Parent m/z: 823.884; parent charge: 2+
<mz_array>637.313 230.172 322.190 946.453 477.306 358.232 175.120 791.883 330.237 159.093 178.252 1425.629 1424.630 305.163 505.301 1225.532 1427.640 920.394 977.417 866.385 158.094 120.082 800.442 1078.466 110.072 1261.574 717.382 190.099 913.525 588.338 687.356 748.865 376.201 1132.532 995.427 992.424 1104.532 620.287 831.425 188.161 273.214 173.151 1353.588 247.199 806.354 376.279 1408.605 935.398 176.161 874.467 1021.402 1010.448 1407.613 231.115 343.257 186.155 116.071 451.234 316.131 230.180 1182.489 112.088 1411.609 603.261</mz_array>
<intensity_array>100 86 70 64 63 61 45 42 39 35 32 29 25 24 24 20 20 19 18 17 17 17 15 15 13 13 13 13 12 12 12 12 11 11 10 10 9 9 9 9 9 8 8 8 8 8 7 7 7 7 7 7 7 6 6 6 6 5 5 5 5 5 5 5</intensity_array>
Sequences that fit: {"[TMT6plex]-QFM[Oxidation]ENDWEFR": 0.99}
Modifications: a TMT 6/10/11-plex tag on the N-terminus and oxidation on M3
Calculated monoisotopic mass: 1645.7398 Da
Bonds covered: 8 of 9
Taxon: Desulfitobacterium hafniense
Order taken from the database: N5-D6
Labelled peaks:
y1 +R 175.12
y2 +F 322.19
y3 +E 451.23
y4 +W 637.31
y6 +ND 866.39
y7 +E 995.43
b1 +[TMT6plex]-Q 358.23
b2 +F 505.30
b6 1010.45
y1-NH3 158.09
y2-NH3 305.16
y4-NH3 620.29
y7-H2O 977.42
y8-CH4SO 1078.47
y9-CH4SO 1225.53
b3-CH4SO 588.34
b4-CH4SO 717.38
b5-CH4SO 831.43
b6-CH4SO 946.45
b7-CH4SO 1132.53
b8-CH4SO 1261.57
a1 330.24
a2 477.31
precursor-CH4SO 2+ 791.88
int(WE) 316.13
imm R-NH3 112.09
imm F 120.08
imm W 159.09
intact tag 230.17

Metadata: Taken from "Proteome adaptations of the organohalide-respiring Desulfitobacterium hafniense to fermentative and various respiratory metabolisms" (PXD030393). Sample origin: Desulfitobacterium hafniense DCB-2. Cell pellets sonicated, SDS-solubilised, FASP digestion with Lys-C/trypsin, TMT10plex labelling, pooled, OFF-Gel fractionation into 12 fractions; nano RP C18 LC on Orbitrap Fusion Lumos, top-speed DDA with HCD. Protease for the digest: trypsin. Instrument: Orbitrap Fusion Lumos, HCD.